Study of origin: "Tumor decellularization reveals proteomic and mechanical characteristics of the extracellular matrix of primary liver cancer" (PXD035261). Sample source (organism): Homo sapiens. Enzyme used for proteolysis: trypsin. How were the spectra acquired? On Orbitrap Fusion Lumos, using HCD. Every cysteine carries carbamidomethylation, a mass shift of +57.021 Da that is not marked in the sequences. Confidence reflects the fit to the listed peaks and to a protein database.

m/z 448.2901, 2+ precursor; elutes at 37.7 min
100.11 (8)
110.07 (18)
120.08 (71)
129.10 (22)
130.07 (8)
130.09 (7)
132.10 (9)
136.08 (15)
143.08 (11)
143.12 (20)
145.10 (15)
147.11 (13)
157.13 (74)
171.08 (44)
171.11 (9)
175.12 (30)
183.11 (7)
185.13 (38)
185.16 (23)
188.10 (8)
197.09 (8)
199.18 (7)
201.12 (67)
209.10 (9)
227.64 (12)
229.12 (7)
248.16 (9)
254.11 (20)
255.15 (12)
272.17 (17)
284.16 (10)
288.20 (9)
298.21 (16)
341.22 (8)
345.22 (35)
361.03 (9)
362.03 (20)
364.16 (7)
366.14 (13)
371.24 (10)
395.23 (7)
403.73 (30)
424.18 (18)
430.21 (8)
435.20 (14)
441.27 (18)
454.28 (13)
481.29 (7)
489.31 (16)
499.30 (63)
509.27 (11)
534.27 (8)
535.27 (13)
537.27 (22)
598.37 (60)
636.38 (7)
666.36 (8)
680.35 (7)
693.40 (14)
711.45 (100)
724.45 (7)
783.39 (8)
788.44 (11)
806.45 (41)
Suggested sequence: AILVQVPR
Assignment confidence: near certain
PTMs: none
Monoisotopic mass: 894.5651 Da
Bond coverage: 6 of 7
Source protein: Interleukin-17 receptor E-like protein (IL17REL, Q6ZVW7)
Residues: 197-204
Observed mass: 894.566 Da
Residues the ladder does not order: A1-I2
Explained peaks: a2 157.13; y1 175.12; b2 185.13; y2-NH3 255.15; y2 272.17; b3 298.21; int(LVQ) 341.22; y3 371.24; y4-H2O 481.29; y4 499.30; y5 598.37; y6 711.45